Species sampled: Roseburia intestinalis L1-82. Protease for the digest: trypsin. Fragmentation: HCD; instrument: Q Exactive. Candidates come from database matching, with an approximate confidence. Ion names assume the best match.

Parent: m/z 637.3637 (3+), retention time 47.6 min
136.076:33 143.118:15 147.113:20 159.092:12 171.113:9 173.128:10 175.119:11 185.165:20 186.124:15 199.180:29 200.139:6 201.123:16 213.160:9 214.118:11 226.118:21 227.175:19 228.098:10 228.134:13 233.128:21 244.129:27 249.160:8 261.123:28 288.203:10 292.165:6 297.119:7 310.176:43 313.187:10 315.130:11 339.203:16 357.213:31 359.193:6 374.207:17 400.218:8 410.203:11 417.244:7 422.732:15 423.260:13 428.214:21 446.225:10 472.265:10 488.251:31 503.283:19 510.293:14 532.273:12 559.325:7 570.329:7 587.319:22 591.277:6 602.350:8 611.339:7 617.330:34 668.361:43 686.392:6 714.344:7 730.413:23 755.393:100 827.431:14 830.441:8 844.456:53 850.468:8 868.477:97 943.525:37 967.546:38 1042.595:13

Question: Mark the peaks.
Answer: 136.076 (Y immonium) | 147.113 (y1) | 173.128 (internal-IS-CO) | 185.165 (internal-VI-CO) | 186.124 (internal-NV-CO) | 200.139 (internal-IN-CO) | 201.123 (internal-IS) | 213.160 (internal-VI) | 214.118 (internal-NV) | 226.118 (b2-H2O) | 228.134 (internal-IN) | 233.128 (internal-PY-CO) | 244.129 (b2) | 261.123 (internal-PY) | 292.165 (y2-H2O) | 310.176 (y2) | 313.187 (internal-NVV) | 339.203 (b3-H2O) | 357.213 (b3) | 359.193 (internal-ISGT) | 374.207 (internal-IPY) | 422.732 (b7++) | 423.260 (y3) | 472.265 (b8++) | 488.251 (internal-PYIN) | 510.293 (y4) | 587.319 (internal-PYINV) | 611.339 (y5) | 617.330 (b5) | 668.361 (y6) | 686.392 (internal-PYINVV) | 730.413 (b6) | 755.393 (y7) | 827.431 (b7-NH3) | 844.456 (b7) | 850.468 (y8-H2O) | 868.477 (y8) | 943.525 (b8) | 967.546 (y9) | 1042.595 (b9)

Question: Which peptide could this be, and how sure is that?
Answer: DKIPYINVVISGTSLYK [99%]

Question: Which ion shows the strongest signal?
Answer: The ion y7 accounts for m/z 755.393: the last 7 residues (SGTSLYK), charge 1+.

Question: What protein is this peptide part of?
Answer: Repeat protein (ROSINTL182_06253, C7G8M7), residues 135 to 151 (not unique: other genes encoding it, 1).

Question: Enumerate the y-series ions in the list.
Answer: y1, y2, y3, y4, y5, y6, y7, y8 and y9.